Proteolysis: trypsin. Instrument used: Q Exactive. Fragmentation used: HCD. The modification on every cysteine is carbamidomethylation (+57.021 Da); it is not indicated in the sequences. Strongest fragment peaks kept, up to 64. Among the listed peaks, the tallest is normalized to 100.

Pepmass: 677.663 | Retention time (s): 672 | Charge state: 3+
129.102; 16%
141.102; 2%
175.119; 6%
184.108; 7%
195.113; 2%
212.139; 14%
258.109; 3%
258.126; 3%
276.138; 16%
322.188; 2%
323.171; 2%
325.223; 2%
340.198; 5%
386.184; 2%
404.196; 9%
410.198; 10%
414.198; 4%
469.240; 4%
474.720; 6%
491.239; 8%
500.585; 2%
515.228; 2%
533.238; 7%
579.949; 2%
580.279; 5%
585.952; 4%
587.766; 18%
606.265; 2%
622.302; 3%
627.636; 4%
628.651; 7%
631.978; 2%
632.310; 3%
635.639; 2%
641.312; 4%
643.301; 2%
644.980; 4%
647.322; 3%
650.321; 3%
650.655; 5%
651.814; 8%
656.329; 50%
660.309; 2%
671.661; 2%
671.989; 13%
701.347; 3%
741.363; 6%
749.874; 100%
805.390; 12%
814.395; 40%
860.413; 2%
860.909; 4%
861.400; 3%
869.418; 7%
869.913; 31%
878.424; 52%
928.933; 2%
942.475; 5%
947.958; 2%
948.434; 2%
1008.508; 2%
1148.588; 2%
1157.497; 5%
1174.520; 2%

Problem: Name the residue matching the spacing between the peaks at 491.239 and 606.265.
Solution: The separation is 115.026, consistent with aspartate (D) at residue mass 115.027.

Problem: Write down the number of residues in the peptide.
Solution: 17 residues.

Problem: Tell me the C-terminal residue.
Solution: Arginine (R).

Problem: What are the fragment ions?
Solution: 175.12 -> y1 | 491.24 -> y4 | 606.27 -> y5 | 410.20 -> y7(2+) | 948.43 -> y8 | 474.72 -> y8(2+) | 1174.52 -> y10 | 587.77 -> y10(2+) | 651.81 -> y11(2+) | 701.35 -> y12(2+) | 749.87 -> y13(2+) | 814.40 -> y14(2+) | 878.42 -> y15(2+) | 585.95 -> y15(3+) | 942.48 -> y16(2+) | 628.65 -> y16(3+) | 276.14 -> b2 | 404.20 -> b3 | 533.24 -> b4 | 928.93 -> b16(2+) | 1157.50 -> y10-NH3 | 643.30 -> y11-NH3(2+) | 741.36 -> y13-NH3(2+) | 805.39 -> y14-H2O(2+) | 869.42 -> y15-H2O(2+) | 869.91 -> y15-NH3(2+) | 212.14 -> b2-CH4SO | 258.13 -> b2-H2O | 340.20 -> b3-CH4SO | 386.18 -> b3-H2O | 515.23 -> b4-H2O | 469.24 -> b8-NH3(2+) | 1148.59 -> b10-CH4SO | 656.33 -> precursor-CH4SO(3+) | 671.66 -> precursor-H2O(3+) | 671.99 -> precursor-NH3(3+) | 258.11 -> internal QE | 325.22 -> internal PVK

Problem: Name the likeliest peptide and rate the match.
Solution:
#1 M[Oxidation]KQEPVKPEEGRDMANR, probability 99%